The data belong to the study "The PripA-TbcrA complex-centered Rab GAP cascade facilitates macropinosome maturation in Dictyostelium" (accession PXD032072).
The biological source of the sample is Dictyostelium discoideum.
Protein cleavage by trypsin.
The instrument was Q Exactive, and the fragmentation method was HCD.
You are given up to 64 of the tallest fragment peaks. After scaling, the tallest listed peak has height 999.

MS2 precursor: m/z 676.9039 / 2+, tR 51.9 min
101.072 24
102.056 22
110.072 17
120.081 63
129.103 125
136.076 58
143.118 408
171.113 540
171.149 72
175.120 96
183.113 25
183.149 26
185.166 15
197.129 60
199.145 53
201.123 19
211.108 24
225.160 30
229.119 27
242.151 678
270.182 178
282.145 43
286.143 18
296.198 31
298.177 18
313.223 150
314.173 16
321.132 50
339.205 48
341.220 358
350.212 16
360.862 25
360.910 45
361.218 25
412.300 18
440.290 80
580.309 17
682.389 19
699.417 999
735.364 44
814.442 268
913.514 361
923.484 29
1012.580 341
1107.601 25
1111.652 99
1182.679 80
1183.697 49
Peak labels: [(699.42, "y6"), (242.15, "b3"), (171.11, "b2"), (143.12, "a2"), (913.51, "y8"), (341.22, "b4"), (1012.58, "y9"), (814.44, "y7"), (270.18, "int(VAV)"), (313.22, "a4"), (1111.65, "y10"), (175.12, "y1"), (440.29, "b5"), (1182.68, "y11"), (171.15, "int(VV-CO)"), (199.15, "int(VV)"), (339.21, "int(PLQ)"), (361.22, "y3"), (101.07, "imm Q"), (682.39, "y6-NH3"), (314.17, "int(VVD)"), (350.21, "y6++")]
Assignment: AVAVVVDPLQSVR
Reliability: 99%
Close rivals: none found
Calculated mass: 1351.7823 Da | Precursor mass error: +8.0 ppm | Matched intensity: 84% | Cleavages seen: 8 of 12 | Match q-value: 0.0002 | Protein's organism: Dictyostelium discoideum | Precursor neutral mass: 1351.793 Da | Residues whose order the peaks leave open: A1-V2, P8-Q10, S11-V12